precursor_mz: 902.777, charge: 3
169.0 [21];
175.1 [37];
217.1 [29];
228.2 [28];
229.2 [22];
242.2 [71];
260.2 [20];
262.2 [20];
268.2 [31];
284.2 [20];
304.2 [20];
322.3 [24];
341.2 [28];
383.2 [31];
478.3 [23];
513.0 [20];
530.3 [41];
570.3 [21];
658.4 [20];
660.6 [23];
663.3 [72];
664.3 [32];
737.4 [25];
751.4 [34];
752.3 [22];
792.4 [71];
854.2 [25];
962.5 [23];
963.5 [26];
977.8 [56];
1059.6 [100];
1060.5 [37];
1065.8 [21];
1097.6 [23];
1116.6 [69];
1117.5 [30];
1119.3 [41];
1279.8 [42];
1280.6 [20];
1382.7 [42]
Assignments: 175.1 y1, 322.3 y2, 478.3 y4, 663.3 y6, 792.4 y7, 962.5 y9, 1059.6 y10, 530.3 y10^2, 1116.6 y11, 1279.8 y12, 1382.7 y13, 1119.3 y22^2, 242.2 b2, 341.2 b3, 284.2 b5^2, 737.4 b7, 1097.6 b11, 304.2 y2-H2O, 664.3 y6 13C, 1060.5 y10 13C, 1117.5 y11 13C
First choice: LQVEPAVDTSGVQCYGPGIEGQGVFR (prob. 99%)
Molecular formula: C118H184N32O39S
Monoisotopic mass: 2705.3119 Da
Explained intensity: 64%
Cleavages seen: 16 of 25
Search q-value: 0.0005
Source protein: Filamin-A (Flna, Q8BTM8)
Protein positions: 1247-1272
Organism: Mus musculus
Order not shown by the fragments: L1-Q2, A6-V7, D8-G11, V12-Q13, G18-I19, G21-Q22, G23-V24

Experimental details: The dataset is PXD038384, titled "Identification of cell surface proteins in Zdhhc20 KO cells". Sample species: Mus musculus. Peptides were generated by digestion with trypsin. Data were collected with HCD fragmentation on Orbitrap Fusion Lumos. Low-resolution MS/MS; allow 0.5 m/z on fragment masses.